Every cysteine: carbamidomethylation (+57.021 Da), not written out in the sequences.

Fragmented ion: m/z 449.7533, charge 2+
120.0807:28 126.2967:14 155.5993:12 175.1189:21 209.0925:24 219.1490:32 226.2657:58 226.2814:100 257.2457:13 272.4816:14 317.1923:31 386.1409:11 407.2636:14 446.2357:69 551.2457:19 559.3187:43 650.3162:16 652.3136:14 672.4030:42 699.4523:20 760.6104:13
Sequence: EPLLEAAR
Assignment confidence: 0.99
Close rivals: none
Precursor error: +0.1 ppm
Backbone bonds with an ion: 5 of 7
Neutral mass: 897.492 Da
Marked peaks: {"446.2357": "y4", "559.3187": "y5", "672.4030": "y6", "317.1923": "y3", "209.0925": "b2-H2O", "175.1189": "y1"}

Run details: Species in the dataset: Synechocystis sp. PCC 6803 and Chlamydomonas reinhardtii. Digestion enzyme: trypsin. Peptides were fragmented with HCD.